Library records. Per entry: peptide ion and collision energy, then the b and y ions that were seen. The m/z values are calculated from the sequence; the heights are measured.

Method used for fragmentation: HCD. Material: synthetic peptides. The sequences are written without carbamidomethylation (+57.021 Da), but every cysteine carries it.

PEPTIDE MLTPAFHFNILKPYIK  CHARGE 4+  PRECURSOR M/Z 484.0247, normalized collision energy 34
147.113: 34 y1
245.132: 31 b2
260.197: 23 y2
260.660: 8 y4^2+
346.180: 7 b3
381.250: 2 y6^2+
423.260: 11 y3
424.920: 3 y10^3+
437.792: 2 y7^2+
473.943: 2 y11^3+
494.813: 4 y8^2+
497.622: 6 y12^3+
520.313: 100 y4
529.973: 76 y13^3+
563.656: 11 y14^3+
568.347: 13 y9^2+
636.877: 40 y10^2+
648.408: 29 y5
710.411: 28 y11^2+
745.930: 32 y12^2+
761.492: 27 y6
794.456: 49 y13^2+
844.980: 3 y14^2+
874.576: 10 y7
988.619: 14 y8
1135.687: 17 y9
1272.746: 3 y10

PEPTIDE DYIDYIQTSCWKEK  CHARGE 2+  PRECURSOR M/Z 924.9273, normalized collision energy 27
147.113: 10 y1
276.155: 16 y2
279.098: 94 b2
392.182: 39 b3
404.250: 19 y3
507.209: 60 b4
533.753: 2 y8^2+
590.330: 14 y4
670.272: 58 b5
671.827: 35 y10^2+
729.340: 41 y11^2+
750.360: 17 y5
783.356: 24 b6
785.882: 53 y12^2+
837.392: 34 y6
867.414: 22 y13^2+
911.415: 5 b7
938.440: 69 y7
1012.462: 6 b8
1066.499: 100 y8
1099.494: 1 b9
1179.583: 73 y9
1342.646: 36 y10
1457.673: 65 y11
1570.757: 8 y12
1702.742: 6 b13

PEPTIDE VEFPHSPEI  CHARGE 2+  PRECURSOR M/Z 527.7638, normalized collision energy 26
132.102: 62 y1
229.118: 100 b2
413.708: 13 y7^2+
582.288: 16 y5
679.341: 39 y6
826.409: 93 y7
923.426: 31 b8
955.452: 40 y8

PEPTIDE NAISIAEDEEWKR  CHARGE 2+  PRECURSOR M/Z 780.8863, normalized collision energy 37
175.119: 37 y1
186.087: 100 b2
299.171: 53 b3
303.214: 7 y2
386.203: 13 b4
431.706: 1 y6^2+
489.293: 20 y3
496.228: 1 y7^2+
499.287: 1 b5
531.746: 6 y8^2+
570.325: 1 b6
588.288: 2 y9^2+
618.336: 16 y4
631.804: 3 y10^2+
688.346: 1 y11^2+
747.378: 40 y5
862.405: 24 y6
991.448: 28 y7
1062.485: 76 y8
1072.479: 1 b10
1175.569: 24 y9
1262.601: 77 y10
1375.685: 9 y11